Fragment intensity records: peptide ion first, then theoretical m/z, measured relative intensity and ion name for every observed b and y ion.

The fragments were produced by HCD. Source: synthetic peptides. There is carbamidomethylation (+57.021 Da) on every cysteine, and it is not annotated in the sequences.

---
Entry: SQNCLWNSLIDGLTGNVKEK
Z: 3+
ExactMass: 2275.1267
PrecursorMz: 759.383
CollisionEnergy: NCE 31
peak_list:
  - [216.098, 100, "b2"]
  - [1060.563, 86, "y10"]
  - [775.431, 66, "y7"]
  - [945.536, 63, "y9"]
  - [1173.647, 50, "y11"]
  - [837.446, 45, "y15^2"]
  - [674.383, 40, "y6"]
  - [1031.025, 40, "y18^2"]
  - [893.989, 28, "y16^2"]
  - [744.407, 24, "y14^2"]
  - [404.250, 22, "y3"]
  - [687.385, 20, "y13^2"]
  - [330.141, 17, "b3"]
  - [490.171, 17, "b4"]
  - [974.004, 17, "y17^2"]
  - [603.255, 14, "b5"]
  - [276.155, 13, "y2"]
  - [473.272, 13, "y9^2"]
  - [888.515, 12, "y8"]
  - [587.327, 11, "y11^2"]
  - [503.319, 10, "y4"]
  - [1373.763, 10, "y13"]
  - [1487.806, 10, "y14"]
  - [388.219, 9, "y7^2"]
  - [1286.731, 9, "y12"]
  - [990.410, 8, "b8"]
  - [147.113, 8, "y1"]
  - [530.785, 8, "y10^2"]
  - [617.362, 7, "y5"]
  - [789.335, 7, "b6"]
  - [903.378, 4, "b7"]
  - [444.761, 4, "y8^2"]
  - [1103.494, 2, "b9"]
  - [337.695, 1, "y6^2"]

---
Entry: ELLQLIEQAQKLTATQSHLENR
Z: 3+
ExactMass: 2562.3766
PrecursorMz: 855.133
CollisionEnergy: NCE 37
peak_list:
  - [243.134, 100, "b2"]
  - [1156.571, 70, "y10"]
  - [1269.655, 57, "y11"]
  - [984.486, 52, "y8"]
  - [1055.523, 43, "y9"]
  - [755.379, 35, "y6"]
  - [289.162, 31, "y2"]
  - [484.277, 26, "b4"]
  - [356.218, 24, "b3"]
  - [1397.750, 23, "y12"]
  - [531.289, 22, "y4"]
  - [883.438, 22, "y7"]
  - [668.347, 20, "y5"]
  - [175.119, 19, "y1"]
  - [418.204, 19, "y3"]
  - [927.477, 16, "y16^2"]
  - [597.361, 12, "b5"]
  - [1525.808, 12, "y13"]
  - [699.378, 11, "y12^2"]
  - [984.019, 11, "y17^2"]
  - [1596.845, 10, "y14"]
  - [442.223, 9, "y7^2"]
  - [1040.561, 8, "y18^2"]
  - [1104.590, 7, "y19^2"]
  - [763.408, 6, "y13^2"]
  - [798.926, 6, "y14^2"]
  - [578.789, 5, "y10^2"]
  - [635.331, 4, "y11^2"]
  - [492.746, 4, "y8^2"]
  - [334.677, 4, "y5^2"]
  - [1161.132, 3, "y20^2"]
  - [862.956, 3, "y15^2"]

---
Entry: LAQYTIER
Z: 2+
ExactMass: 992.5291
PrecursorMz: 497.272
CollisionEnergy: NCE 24
peak_list:
  - [681.357, 100, "y5"]
  - [809.415, 73, "y6"]
  - [185.128, 58, "b2"]
  - [405.211, 56, "y6^2"]
  - [518.293, 53, "y4"]
  - [313.187, 39, "b3"]
  - [880.452, 33, "y7"]
  - [304.162, 22, "y2"]
  - [417.246, 19, "y3"]
  - [440.730, 10, "y7^2"]
  - [175.119, 10, "y1"]
  - [476.250, 6, "b4"]
  - [259.650, 5, "y4^2"]
  - [577.298, 2, "b5"]
  - [341.182, 1, "y5^2"]
  - [819.425, 1, "b7"]
  - [690.382, 1, "b6"]

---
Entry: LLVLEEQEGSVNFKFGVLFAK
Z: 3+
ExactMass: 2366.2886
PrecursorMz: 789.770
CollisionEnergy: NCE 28
peak_list:
  - [964.991, 100, "y17^2"]
  - [227.175, 82, "b2"]
  - [1021.533, 81, "y18^2"]
  - [900.470, 55, "y16^2"]
  - [1071.068, 51, "y19^2"]
  - [326.244, 36, "b3"]
  - [835.949, 20, "y15^2"]
  - [771.919, 20, "y14^2"]
  - [707.398, 20, "y13^2"]
  - [895.970, 19, "b16^2"]
  - [1127.609, 12, "y20^2"]
  - [147.113, 9, "y1"]
  - [365.218, 8, "y3"]
  - [218.150, 6, "y2"]
  - [585.837, 6, "y10^2"]
  - [478.302, 5, "y4"]

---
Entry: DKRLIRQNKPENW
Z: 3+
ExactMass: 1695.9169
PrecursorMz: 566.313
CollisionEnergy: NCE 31
peak_list:
  - [689.899, 100, "b11^2"]
  - [746.921, 85, "b12^2"]
  - [576.852, 47, "b9^2"]
  - [205.097, 35, "y1"]
  - [319.140, 21, "y2"]
  - [512.804, 11, "b8^2"]
  - [625.378, 9, "b10^2"]
  - [545.235, 7, "y4"]
  - [391.753, 5, "b6^2"]
  - [649.354, 3, "y10^2"]
  - [727.405, 3, "y11^2"]
  - [455.783, 3, "b7^2"]
  - [244.129, 2, "b2"]
  - [400.230, 2, "b3"]
  - [915.432, 2, "y7"]

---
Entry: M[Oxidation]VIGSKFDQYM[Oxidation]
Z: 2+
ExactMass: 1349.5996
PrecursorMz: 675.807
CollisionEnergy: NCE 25
peak_list:
  - [247.111, 100, "b2"]
  - [991.419, 93, "y8"]
  - [1104.503, 91, "y9"]
  - [360.195, 80, "b3"]
  - [166.053, 79, "y1"]
  - [329.117, 51, "y2"]
  - [1022.498, 19, "b9"]
  - [1185.561, 16, "b10"]
  - [934.398, 15, "y7"]
  - [457.175, 8, "y3"]
  - [894.439, 8, "b8"]
  - [847.365, 7, "y6"]
  - [593.284, 7, "b10^2"]
  - [552.755, 7, "y9^2"]
  - [572.202, 5, "y4"]
  - [1203.571, 4, "y10"]
  - [417.217, 4, "b4"]
  - [779.412, 3, "b7"]

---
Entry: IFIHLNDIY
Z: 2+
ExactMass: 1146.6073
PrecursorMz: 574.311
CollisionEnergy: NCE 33
peak_list:
  - [182.081, 100, "y1"]
  - [853.457, 61, "b7"]
  - [511.303, 18, "b4"]
  - [427.232, 15, "b7^2"]
  - [261.160, 12, "b2"]
  - [624.387, 11, "b5"]
  - [966.541, 7, "b8"]
  - [738.430, 4, "b6"]
  - [295.165, 4, "y2"]
  - [369.719, 1, "b6^2"]
  - [374.244, 1, "b3"]
  - [887.462, 1, "y7"]
  - [1034.531, 1, "y8"]
  - [774.378, 1, "y6"]
  - [312.697, 1, "b5^2"]
  - [637.319, 1, "y5"]

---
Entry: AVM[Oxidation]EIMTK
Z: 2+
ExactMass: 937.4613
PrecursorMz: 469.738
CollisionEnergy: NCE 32
peak_list:
  - [768.363, 100, "y6"]
  - [171.113, 56, "b2"]
  - [379.201, 48, "y3"]
  - [248.160, 45, "y2"]
  - [621.328, 44, "y5"]
  - [492.285, 30, "y4"]
  - [147.113, 28, "y1"]
  - [434.219, 19, "y7^2"]
  - [384.685, 13, "y6^2"]
  - [318.148, 13, "b3"]
  - [447.191, 8, "b4"]
  - [867.431, 3, "y7"]
  - [560.275, 2, "b5"]
  - [691.315, 1, "b6"]

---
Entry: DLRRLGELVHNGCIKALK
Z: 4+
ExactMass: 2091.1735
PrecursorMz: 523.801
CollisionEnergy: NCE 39
peak_list:
  - [147.113, 100, "y1"]
  - [260.197, 53, "y2"]
  - [595.344, 36, "b10^2"]
  - [526.814, 30, "b9^2"]
  - [477.280, 22, "b8^2"]
  - [229.118, 22, "b2"]
  - [420.738, 18, "b7^2"]
  - [454.253, 17, "b12^3"]
  - [435.246, 13, "b11^3"]
  - [903.508, 12, "y8"]
  - [611.669, 12, "b16^3"]
  - [817.433, 11, "b14^2"]
  - [331.234, 11, "y3"]
  - [680.876, 9, "b12^2"]
  - [789.465, 8, "y7"]
  - [397.232, 8, "b10^3"]
  - [507.597, 7, "b13^3"]
  - [452.258, 5, "y8^2"]